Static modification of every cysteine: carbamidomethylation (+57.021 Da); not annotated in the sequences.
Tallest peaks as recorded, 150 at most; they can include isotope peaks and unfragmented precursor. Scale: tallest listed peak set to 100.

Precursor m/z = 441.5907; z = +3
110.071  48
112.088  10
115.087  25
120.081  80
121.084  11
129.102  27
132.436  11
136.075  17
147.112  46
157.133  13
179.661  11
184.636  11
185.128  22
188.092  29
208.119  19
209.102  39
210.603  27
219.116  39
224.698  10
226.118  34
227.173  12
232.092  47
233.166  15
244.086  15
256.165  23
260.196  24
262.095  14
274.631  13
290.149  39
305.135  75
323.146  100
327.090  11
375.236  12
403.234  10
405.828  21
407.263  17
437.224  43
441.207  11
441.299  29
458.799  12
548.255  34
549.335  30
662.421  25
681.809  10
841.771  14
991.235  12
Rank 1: HANPQLLAAFIK
Assignment confidence: 99%
Lower-ranked matches: nothing close
Monoisotopic mass: 1321.7507 Da
Fragment matches: 110.07 imm. H | 120.08 imm. F | 121.08 imm. F iso1 | 129.10 y(1)-H2O | 147.11 y(1) | 157.13 int. LA-CO | 185.13 int. LA | 209.10 b(2) | 210.60 b(4)++ | 226.12 int. PQ | 227.17 int. LL | 256.17 int. LAA | 260.20 y(2) | 274.63 b(5)++ | 290.15 int. AAF | 305.14 b(3)-H2O | 323.15 b(3) | 403.23 int. LAAF | 407.26 y(3) | 548.26 b(5) | 549.34 y(5) | 662.42 y(6)

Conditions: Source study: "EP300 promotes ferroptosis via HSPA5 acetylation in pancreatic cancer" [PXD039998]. The sample was sourced from Homo sapiens. Sample conditions: material: pancreatic ductal adenocarcinoma cells. The peptides result from digestion with trypsin. Acquired on Q Exactive with HCD.